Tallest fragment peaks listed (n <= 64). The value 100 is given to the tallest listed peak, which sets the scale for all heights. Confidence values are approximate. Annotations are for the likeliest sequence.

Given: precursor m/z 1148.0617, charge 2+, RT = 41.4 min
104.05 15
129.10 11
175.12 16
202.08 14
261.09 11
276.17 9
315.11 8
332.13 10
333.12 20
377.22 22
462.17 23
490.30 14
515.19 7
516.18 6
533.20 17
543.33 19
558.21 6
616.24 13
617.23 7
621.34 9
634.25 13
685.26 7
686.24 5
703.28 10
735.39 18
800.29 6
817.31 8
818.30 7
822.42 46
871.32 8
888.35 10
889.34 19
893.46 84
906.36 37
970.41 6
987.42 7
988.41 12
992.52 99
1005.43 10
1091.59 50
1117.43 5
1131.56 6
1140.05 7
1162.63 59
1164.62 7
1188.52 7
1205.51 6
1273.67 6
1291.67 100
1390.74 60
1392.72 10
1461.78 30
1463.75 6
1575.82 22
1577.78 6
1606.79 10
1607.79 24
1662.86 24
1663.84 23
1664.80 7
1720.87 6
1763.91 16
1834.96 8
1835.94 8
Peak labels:
  175.12 y1
  276.17 y2
  543.33 y5
  1606.79 y14
  261.09 b2
  104.05 imm M
Possible peptides:
  MEDTVLPEDMDYTVIPGLTR (0.90)
PTMs: none
Calculated monoisotopic mass: 2294.0810 Da
Mass error: +12.1 ppm
Matched intensity: 7%
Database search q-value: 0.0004
Protein's organism: Nitratidesulfovibrio vulgaris
Measured neutral mass: 2294.109 Da
Order not fixed by the main ion series: M1-E2, D3-L6, P7-I15, P16-L18

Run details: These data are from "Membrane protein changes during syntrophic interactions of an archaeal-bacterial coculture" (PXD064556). The study's record names Nitratidesulfovibrio vulgaris str. Hildenborough and Methanococcus maripaludis S2. Sample conditions: material: whole cells; medium: CCMA medium, anaerobic, 37 °C; time: stationary phase. Protease: trypsin. Fragment spectra were generated by HCD and measured on Orbitrap Exploris 480.